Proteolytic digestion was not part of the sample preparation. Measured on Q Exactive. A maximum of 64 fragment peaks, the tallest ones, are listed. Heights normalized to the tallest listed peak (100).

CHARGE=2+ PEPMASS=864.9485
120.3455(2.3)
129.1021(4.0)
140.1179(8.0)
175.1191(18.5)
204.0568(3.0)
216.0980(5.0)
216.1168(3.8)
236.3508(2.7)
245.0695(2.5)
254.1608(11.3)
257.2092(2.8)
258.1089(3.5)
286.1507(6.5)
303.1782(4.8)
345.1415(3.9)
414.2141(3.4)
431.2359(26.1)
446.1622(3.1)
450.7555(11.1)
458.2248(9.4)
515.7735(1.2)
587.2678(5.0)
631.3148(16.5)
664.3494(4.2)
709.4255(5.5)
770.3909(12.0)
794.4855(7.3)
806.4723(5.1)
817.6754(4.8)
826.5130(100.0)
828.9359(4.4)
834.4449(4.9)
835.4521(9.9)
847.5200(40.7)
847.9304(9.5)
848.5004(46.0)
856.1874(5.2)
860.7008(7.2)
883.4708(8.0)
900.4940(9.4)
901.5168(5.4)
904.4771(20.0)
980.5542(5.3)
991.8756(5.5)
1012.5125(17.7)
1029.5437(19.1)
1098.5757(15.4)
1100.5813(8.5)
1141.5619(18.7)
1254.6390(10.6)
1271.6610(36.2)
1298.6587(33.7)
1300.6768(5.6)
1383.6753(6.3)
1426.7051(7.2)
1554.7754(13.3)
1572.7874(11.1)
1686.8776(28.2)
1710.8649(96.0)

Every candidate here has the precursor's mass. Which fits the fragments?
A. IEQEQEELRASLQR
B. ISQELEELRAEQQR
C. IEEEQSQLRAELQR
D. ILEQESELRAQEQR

ISQELEELRAEQQR, choice B. Matches (b and y ions) = 4 for A, 13 for B, 4 for C and 9 for D.

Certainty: confident
What each peak is: y1 at 175.12 | y2-NH3 at 286.15 | y2 at 303.18 | int(SQE) at 345.14 | y3-NH3 at 414.21 | y3 at 431.24 | y7²⁺ at 450.76 | b4 at 458.22 | y5 at 631.31 | y6-NH3 at 770.39 | y7-NH3 at 883.47 | y7 at 900.49 | y8-NH3 at 1012.51 | y8 at 1029.54 | b9 at 1098.58 | y9-NH3 at 1141.56 | y10-NH3 at 1254.64 | y10 at 1271.66 | b11 at 1298.66 | y11-NH3 at 1383.68 | b12 at 1426.71 | b13 at 1554.78